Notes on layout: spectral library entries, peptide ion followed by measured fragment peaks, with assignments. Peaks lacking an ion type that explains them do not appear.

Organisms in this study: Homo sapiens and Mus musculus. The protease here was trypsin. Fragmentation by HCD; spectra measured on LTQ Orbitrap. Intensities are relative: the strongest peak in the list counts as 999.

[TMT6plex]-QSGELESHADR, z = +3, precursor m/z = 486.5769
[
m/z:110.07 int:354 ion:Imm-H
m/z:158.09 int:67 ion:y1-NH3
m/z:175.12 int:487 ion:y1
m/z:187.07 int:46 ion:int GE
m/z:197.10 int:47 ion:int SH-CO
m/z:209.10 int:68 ion:int HA
m/z:225.10 int:161 ion:int SH
m/z:230.17 int:186 ion:cleaved tag
m/z:249.62 int:200 ion:y4²⁺
m/z:273.12 int:39 ion:y2-NH3
m/z:290.15 int:70 ion:y2
m/z:293.14 int:82 ion:y5²⁺
m/z:296.13 int:52 ion:int SHA
m/z:330.23 int:71 ion:a1
m/z:348.66 int:38 ion:y6-H2O²⁺
m/z:358.23 int:213 ion:b1
m/z:361.18 int:371 ion:y3
m/z:427.25 int:42 ion:b2-H2O
m/z:445.26 int:167 ion:b2
m/z:498.24 int:182 ion:y4
m/z:502.28 int:356 ion:b3
m/z:585.27 int:338 ion:y5
m/z:603.33 int:367 ion:a4
m/z:631.32 int:999 ion:b4
m/z:696.30 int:92 ion:y6-H2O
m/z:714.31 int:193 ion:y6
m/z:716.41 int:74 ion:a5
m/z:744.41 int:190 ion:b5
m/z:827.40 int:48 ion:y7
m/z:845.45 int:40 ion:a6
m/z:873.45 int:98 ion:b6
m/z:960.48 int:35 ion:b7
m/z:1100.49 int:36 ion:y10
]
Est. probability: 0.99